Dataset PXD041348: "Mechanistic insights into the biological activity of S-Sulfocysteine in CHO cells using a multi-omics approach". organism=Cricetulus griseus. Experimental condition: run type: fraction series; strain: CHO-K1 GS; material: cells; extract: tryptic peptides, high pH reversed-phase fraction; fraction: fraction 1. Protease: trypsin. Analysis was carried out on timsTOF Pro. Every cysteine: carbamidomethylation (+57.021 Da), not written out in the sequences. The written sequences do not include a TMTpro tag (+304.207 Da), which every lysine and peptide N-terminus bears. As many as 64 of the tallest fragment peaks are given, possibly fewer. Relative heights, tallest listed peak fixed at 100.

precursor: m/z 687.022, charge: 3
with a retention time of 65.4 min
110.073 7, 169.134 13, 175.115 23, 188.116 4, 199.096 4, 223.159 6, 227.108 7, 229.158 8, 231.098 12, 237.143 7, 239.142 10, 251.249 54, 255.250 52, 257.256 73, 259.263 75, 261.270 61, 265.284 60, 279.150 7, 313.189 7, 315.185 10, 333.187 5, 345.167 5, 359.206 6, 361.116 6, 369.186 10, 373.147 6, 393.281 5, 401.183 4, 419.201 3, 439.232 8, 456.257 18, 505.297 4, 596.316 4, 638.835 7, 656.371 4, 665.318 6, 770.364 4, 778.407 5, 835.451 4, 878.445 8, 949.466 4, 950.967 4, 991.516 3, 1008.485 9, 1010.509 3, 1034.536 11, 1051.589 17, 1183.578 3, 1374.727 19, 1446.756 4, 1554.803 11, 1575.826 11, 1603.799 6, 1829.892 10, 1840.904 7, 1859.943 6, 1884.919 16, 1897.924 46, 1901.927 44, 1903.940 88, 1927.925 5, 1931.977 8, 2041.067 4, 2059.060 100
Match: AECLTEPVNREPPSR
Certainty: 85%
Mods: only the fixed ones; Formula: C80[13C]7H144N24[15N]2O29S; Protein: Glycerol-3-phosphate dehydrogenase (Gpd2, G3HT22); Protein positions: 43-57; Taxon: Cricetulus griseus; Specificity: one end was not made by the enzyme; Order not shown by the fragments: A1-E2, T5-E6, P7-E11, P13-S14
Marked peaks:
  359.206 y3
  439.232 y4-NH3
  456.257 y4
  505.297 b2
  665.318 b3
  778.407 b4
  1008.485 b6
  1034.536 y9-NH3
  1603.799 b11
  1884.919 b14
  2059.060 precursor